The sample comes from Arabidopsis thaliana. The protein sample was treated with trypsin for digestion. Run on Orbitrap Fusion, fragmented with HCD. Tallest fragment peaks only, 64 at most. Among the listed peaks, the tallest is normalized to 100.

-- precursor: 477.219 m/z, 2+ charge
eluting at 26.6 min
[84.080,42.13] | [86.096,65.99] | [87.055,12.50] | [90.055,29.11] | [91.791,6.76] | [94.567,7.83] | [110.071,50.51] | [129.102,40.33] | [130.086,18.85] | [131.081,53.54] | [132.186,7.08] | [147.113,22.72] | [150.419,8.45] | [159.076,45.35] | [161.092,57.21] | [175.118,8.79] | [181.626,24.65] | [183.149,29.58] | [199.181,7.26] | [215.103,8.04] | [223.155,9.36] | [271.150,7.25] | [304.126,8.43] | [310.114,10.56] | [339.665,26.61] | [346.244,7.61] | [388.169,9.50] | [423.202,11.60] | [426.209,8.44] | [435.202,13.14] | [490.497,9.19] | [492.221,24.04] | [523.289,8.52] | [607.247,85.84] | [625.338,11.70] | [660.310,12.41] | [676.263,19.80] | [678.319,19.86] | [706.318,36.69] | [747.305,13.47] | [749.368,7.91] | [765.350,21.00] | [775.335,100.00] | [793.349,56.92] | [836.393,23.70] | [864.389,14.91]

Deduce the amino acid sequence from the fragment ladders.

The precursor at m/z 477.219 with charge 2+ has a neutral mass of 952.423 Da.

b series, read from the N-terminus, starting from a proton (1.007):
b? 435.202: +434.195 = a stretch that the mass alone does not identify
b? 492.221: +57.019 = G
b? 607.247: +115.026 = D
b? 706.318: +99.071 = V
b? 793.349: +87.031 = S
b? 864.389: +71.040 = A
What is left from the last b ion to MH+ less water: 71.03 = A

What the steps support is [gap 434.195]GDVSAA; they leave the rest open.

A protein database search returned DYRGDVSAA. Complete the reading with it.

434.195 Da is DYR, whose residues add up to 434.191.
Calculated mass 952.425 Da; observed 952.423 Da.

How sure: 99%
Ion assignments: 90.055 [y1]; 161.092 [y2]; 435.202 [b3]; 492.221 [b4]; 607.247 [b5]; 304.126 [b5^2]; 706.318 [b6]; 793.349 [b7]; 864.389 [b8]; 775.335 [b7-H2O]; 388.169 [b7-H2O^2]; 678.319 [a6]; 765.350 [a7]; 836.393 [a8]